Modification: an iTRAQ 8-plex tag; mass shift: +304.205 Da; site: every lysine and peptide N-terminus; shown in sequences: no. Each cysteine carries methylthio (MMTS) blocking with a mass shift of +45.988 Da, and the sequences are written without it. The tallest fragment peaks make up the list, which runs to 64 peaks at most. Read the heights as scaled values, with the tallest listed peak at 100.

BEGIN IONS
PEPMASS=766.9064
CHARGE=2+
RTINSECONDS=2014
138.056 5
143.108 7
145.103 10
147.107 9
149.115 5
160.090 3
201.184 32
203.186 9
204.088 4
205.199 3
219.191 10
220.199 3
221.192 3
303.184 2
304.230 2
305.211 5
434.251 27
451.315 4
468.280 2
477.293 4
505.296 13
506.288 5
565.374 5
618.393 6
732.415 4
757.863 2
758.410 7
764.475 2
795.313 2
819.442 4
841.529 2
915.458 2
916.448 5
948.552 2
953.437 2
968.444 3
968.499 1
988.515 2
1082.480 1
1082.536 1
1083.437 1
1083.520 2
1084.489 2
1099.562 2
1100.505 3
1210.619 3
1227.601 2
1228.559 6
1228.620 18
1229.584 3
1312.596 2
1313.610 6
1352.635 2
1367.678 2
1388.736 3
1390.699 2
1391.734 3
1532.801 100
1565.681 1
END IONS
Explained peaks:
- 305.211: intact tag
- 434.251: b1
- 451.315: y1
- 477.293: a2
- 505.296: b2
- 732.415: b4
- 819.442: b5
- 968.444: b6
- 1082.480: b7
- 1082.536: y7-NH3
- 1099.562: y7
- 1532.801: p
Call: EALNSCNK (99%)
Theoretical neutral mass: 1531.7948 Da | Precursor error: +2.2 ppm | Share of listed intensity explained: 44% | Backbone bonds with an ion: 6 of 7 | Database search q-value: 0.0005 | Protein match: Nucleolin (NCL, P19338) | Species: Homo sapiens | Observed mass: 1531.798 Da | Order taken from the database: L3-N4

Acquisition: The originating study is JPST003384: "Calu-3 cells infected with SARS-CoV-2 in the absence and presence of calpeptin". The material is from Homo sapiens. The study examines how the proteome of the human lung adenocarcinoma cell line Calu-3 changes on SARS-CoV-2 infection. Infection was done with and without calpeptin, a cysteine protease inhibitor that acts on the viral protease Mpro and on host cathepsin L and calpain. Each sample was fractionated, apparently by cation exchange, and the fractions were analysed by LC-MS/MS. Recorded for this sample: strain: Calu-3; material: cells. Cleavage enzyme: trypsin. The mass spectrometer used for acquisition was TripleTOF 5600.